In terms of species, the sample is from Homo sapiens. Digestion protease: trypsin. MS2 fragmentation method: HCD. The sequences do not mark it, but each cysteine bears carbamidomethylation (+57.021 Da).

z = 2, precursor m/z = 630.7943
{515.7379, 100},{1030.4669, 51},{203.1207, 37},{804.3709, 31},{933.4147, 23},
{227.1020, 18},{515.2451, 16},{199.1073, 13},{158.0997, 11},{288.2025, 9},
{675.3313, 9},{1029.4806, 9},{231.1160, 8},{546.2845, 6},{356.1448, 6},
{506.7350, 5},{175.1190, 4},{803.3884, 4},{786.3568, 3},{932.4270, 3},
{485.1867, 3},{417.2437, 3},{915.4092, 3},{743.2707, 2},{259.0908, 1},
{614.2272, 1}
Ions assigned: y1 at 175.12 | y2 at 288.20 | y3 at 417.24 | y4 at 546.28 | y5 at 675.33 | y6 at 804.37 | y7 at 933.41 | y8 at 1030.47 | y8²⁺ at 515.74 | b2 at 231.12 | y6-H2O at 786.36 | y7-H2O at 915.41 | y8-H2O²⁺ at 506.74 | a2 at 203.12 | internal PE-CO at 199.11 | internal PE at 227.10 | internal EE at 259.09 | internal PEE at 356.14 | internal PEEE at 485.19 | internal PEEEQ[Deamidated] at 614.23 | internal PEEEQ[Deamidated]E at 743.27
Proposed sequence: MVPEEEQ[Deamidated]ELR (0.90)
PTMs: deamidation on Q7
Monoisotopic mass: 1259.5704 Da
Error: +2.9 ppm
Bond coverage: 8 of 9
From protein: Retinaldehyde-binding protein 1 (RLBP1, P12271)
Residues: 10-19
Neutral mass: 1259.574 Da
Order taken from the database: M1-V2